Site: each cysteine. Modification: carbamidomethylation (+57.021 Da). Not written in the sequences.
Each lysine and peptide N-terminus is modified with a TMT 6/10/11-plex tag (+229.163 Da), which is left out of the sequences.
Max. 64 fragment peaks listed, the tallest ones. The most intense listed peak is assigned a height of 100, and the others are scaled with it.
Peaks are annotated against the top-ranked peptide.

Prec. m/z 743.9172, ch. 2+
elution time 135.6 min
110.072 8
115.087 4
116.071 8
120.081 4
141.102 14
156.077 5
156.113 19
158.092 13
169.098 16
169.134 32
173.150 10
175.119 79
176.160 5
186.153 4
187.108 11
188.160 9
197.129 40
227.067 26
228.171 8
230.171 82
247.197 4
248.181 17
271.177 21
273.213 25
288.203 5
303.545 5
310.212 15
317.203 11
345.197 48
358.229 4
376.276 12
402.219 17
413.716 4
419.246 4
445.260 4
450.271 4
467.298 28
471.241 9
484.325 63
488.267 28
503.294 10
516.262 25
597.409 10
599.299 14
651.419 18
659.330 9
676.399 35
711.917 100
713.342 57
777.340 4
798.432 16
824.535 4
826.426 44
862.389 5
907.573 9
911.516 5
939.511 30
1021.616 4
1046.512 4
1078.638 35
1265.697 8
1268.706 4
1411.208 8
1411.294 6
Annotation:
175.119	y1+ +R
288.203	y2+ +I
484.325	y4+ +PV
597.409	y5+ +I
824.535	y7+ +NL
345.197	b1+ +D
402.219	b2+ +G
516.262	b3+ +N
777.340	b5+ +M[Oxidation]N
158.092	y1-NH3+
271.177	y2-NH3+
467.298	y4-NH3+
907.573	y8-CH4SO+
1021.616	y9-CH4SO+
1078.638	y10-CH4SO+
599.299	b4-CH4SO+
713.342	b5-CH4SO+
826.426	b6-CH4SO+
939.511	b7-CH4SO+
317.203	a1+
488.267	a3+
711.917	prec-CH4SO++
310.212	int(IPV)
230.171	tag ion
Top candidate: DGNM[Oxidation]NLIPVIR (secure)
Theoretical neutral mass: 1485.8176 Da | Precursor error: +1.5 ppm

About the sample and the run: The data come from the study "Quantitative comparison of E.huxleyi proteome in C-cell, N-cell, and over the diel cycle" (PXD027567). The specimen is from Emiliania huxleyi. Quantitative TMT proteomics of whole-cell Emiliania huxleyi proteome over a 24 hour light/dark cycle, and comparing calcifying C-cells with non-calcifying N-cells. The design samples time points across the diel cycle. Proteins were proteolysed with trypsin. Spectra from Q Exactive HF, fragmentation method HCD.